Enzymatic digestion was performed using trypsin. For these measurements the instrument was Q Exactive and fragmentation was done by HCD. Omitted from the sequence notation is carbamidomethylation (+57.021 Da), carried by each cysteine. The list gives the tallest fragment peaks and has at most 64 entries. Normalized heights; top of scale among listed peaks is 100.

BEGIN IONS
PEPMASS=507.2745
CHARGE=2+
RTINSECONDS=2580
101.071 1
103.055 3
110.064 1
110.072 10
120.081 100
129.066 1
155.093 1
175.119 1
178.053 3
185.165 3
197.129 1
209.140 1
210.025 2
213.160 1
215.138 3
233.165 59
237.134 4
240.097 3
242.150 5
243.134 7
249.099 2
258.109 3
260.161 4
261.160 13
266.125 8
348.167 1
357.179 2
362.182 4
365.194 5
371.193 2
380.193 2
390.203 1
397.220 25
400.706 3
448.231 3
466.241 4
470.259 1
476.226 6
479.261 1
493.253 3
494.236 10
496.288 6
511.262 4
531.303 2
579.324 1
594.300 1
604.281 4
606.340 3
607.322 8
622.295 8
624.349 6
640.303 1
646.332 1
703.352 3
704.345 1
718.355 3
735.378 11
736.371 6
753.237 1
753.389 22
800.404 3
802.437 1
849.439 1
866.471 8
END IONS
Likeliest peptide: FLEQVHQL - 0.99
Mass error: +0.3 ppm
Intensity explained: 80%
Cleavages seen: 6 of 7
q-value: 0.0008
Protein's organism: Homo sapiens
Observed mass: 1012.534 Da
Peak identities: immonium F at 120.08, a2 at 233.17, y3 at 397.22, y6 at 753.39, b2 at 261.16, y6-H2O at 735.38, internal EQVH at 494.24, immonium H at 110.07, internal HQ at 266.13, y7 at 866.47, y5-NH3 at 607.32, y2-NH3 at 243.13, b6-H2O at 736.37, y4 at 496.29, y5 at 624.35, internal QVH at 365.19, y2-H2O at 242.15, y2 at 260.16, internal VH at 237.13, internal QVHQ at 493.25, internal EQ-H2O at 240.10, internal EQ at 258.11, internal LEQ at 371.19, internal EQV at 357.18, y3-NH3 at 380.19, immonium Q at 101.07, internal LEQV at 470.26, internal VH-CO at 209.14, y4-NH3 at 479.26, b3 at 390.20